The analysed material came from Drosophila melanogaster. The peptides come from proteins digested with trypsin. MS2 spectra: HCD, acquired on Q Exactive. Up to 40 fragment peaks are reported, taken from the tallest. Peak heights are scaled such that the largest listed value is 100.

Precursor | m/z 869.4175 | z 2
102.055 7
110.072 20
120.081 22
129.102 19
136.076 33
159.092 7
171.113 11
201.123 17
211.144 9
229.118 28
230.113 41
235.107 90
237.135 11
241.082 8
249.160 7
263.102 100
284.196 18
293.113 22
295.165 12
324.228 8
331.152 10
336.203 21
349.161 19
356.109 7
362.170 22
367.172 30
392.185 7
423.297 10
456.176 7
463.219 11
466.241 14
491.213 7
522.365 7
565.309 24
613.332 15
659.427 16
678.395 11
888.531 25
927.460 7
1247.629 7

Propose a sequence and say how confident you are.
DFVEEDDPLLVVHPN, 0.99

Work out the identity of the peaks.
m/z 102.055: E immonium
m/z 110.072: H immonium
m/z 120.081: F immonium
m/z 201.123: internal VE-CO
m/z 211.144: internal PL
m/z 229.118: internal VE
m/z 230.113: y2
m/z 235.107: a2
m/z 237.135: internal VH
m/z 263.102: b2
m/z 324.228: internal PLL
m/z 336.203: internal VVH
m/z 349.161: y3-H2O
m/z 362.170: b3
m/z 367.172: y3
m/z 423.297: internal PLLV
m/z 463.219: a4
m/z 466.241: y4
m/z 491.213: b4
m/z 522.365: internal PLLVV
m/z 565.309: y5
m/z 659.427: internal PLLVVH
m/z 678.395: y6
m/z 888.531: y8
m/z 1247.629: y11